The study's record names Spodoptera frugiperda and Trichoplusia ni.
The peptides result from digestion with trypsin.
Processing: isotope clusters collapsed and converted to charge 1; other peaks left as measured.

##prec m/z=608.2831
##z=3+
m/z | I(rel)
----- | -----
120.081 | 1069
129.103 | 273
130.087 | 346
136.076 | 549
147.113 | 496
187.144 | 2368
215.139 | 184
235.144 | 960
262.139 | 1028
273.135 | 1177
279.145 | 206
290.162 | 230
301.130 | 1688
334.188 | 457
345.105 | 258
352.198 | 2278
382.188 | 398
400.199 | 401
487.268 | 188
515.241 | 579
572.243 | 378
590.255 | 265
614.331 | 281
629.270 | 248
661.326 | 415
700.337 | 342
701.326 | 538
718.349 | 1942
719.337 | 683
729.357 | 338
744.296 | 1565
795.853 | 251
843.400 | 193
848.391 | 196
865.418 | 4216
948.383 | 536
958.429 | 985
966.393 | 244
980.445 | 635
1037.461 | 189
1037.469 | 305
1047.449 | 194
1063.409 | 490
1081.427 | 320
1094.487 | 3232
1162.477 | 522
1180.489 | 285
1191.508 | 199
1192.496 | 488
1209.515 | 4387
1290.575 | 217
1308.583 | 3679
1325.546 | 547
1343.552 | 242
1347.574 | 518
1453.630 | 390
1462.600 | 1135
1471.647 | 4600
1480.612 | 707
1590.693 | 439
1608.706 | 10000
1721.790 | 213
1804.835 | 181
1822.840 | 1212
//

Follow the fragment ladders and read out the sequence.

Neutral mass 1821.827 Da (precursor m/z 608.2831, 3+).

y series, read from the C-terminus, beginning at water plus a proton (19.018):
y1 147.113: +128.095 = K
y2 262.139: +115.026 = D
y ion 661.326: +399.187 = an unresolved gap
y ion 718.349: +57.023 = G
y ion 865.418: +147.069 = F
y ion 980.445: +115.027 = D
y ion 1037.461: +57.016 = G
y ion 1094.487: +57.026 = G
y ion 1209.515: +115.028 = D
y ion 1308.583: +99.068 = V
y ion 1471.647: +163.064 = Y
y ion 1608.706: +137.059 = H
y ion 1721.790: +113.084 = L/I
Last y -> MH+ (whole peptide): 101.04 = T

Reading from the N-terminal end, the b series starts at a proton (1.007):
b2 215.139: +214.132 = a gap, perhaps L/I + T
b3 352.198: +137.059 = H
b5 614.331: +262.133 = a gap, perhaps V + Y
b6 729.357: +115.026 = D
b ion 843.400: +114.043 = maybe N, or G + G
b ion 958.429: +115.029 = D

Combined: TLHYVDGGDFG(399.187 Da)DK. These steps give only the mass of each gap. L = Leu or Ile.

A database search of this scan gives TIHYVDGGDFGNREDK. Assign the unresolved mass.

399.187 Da is NRE, whose residues add up to 399.187.
Total: 1821.828 Da calculated, 1821.827 Da from the precursor.

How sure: secure
Matched peaks: 120.081 Imm-F, 129.103 y1-H2O, 130.087 y1-NH3, 136.076 Imm-Y, 147.113 y1, 187.144 a2, 215.139 b2, 262.139 y2, 273.135 int. HY-CO, 301.130 int. HY, 334.188 b3-H2O, 345.105 int. DGGD, 352.198 b3, 400.199 int. HYV, 614.331 b5, 661.326 y5, 700.337 y6-H2O, 701.326 y6-NH3, 718.349 y6, 729.357 b6, 795.853 y14-H2O++, 843.400 b8, 848.391 y7-NH3, 865.418 y7, 958.429 b9, 980.445 y8, 1037.461 y9, 1094.487 y10, 1191.508 y11-H2O, 1192.496 y11-NH3, 1209.515 y11, 1290.575 y12-H2O, 1308.583 y12, 1453.630 y13-H2O, 1471.647 y13, 1590.693 y14-H2O, 1608.706 y14, 1721.790 y15, 1822.840 p